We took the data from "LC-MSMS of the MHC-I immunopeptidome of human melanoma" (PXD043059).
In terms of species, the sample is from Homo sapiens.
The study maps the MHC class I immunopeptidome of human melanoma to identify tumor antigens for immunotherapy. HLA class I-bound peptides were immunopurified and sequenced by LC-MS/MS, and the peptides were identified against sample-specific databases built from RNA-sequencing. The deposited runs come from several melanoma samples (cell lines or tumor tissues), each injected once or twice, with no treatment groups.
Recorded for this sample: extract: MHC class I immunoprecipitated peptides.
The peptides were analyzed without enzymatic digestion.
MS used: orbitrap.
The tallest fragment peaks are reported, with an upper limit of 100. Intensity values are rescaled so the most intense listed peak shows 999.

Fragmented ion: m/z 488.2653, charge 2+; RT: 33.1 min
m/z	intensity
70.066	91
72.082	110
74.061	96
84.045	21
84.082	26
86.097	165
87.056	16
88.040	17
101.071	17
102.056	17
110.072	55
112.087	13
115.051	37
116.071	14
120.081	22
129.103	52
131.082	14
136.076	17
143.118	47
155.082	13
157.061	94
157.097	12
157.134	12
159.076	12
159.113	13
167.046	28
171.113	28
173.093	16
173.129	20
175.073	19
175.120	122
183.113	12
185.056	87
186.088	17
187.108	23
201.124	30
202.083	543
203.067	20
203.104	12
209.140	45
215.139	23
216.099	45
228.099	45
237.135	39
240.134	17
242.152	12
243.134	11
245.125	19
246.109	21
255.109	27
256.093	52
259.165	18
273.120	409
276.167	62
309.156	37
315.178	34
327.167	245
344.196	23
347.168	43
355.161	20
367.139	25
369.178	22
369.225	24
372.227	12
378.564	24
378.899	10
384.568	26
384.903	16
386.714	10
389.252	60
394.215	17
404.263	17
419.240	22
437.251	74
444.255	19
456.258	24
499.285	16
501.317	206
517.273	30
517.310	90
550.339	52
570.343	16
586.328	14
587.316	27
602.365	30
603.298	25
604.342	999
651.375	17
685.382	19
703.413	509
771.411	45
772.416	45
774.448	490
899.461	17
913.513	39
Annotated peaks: y1 175.120 | y2 276.167 | y3 389.252 | y4 517.310 | y5 604.342 | y6 703.413 | y7 774.448 | b2 202.083 | b3 273.120 | y3-NH3 372.227 | y5-H2O 586.328 | y5-NH3 587.316 | b2-NH3 185.056 | b3-H2O 255.109 | b3-NH3 256.093 | b4-NH3 355.161 | a3 245.125 | internal AV-CO 143.118 | internal VS-CO 159.113 | internal AV 171.113 | internal NA 186.088 | internal VS 187.108 | internal IT 215.139 | internal SQ 216.099 | internal QI 242.152 | Imm-V 72.082 | Imm-T 74.061 | Imm-Q-NH3 84.045 | Imm-L/I 86.097 | Imm-N 87.056 | Imm-Q 101.071 | Imm-R-NH3 112.087
Top hit: SNAVSQITR [99%]
Molecular formula: C39H70N14O15
Mass error: +1.6 ppm
Matched intensity: 66%
Source protein: ATP-dependent RNA helicase DDX50 (DDX50, Q9BQ39)
Taxon: Homo sapiens
Observed mass: 974.516 Da
Residues the ladder does not order: S1-N2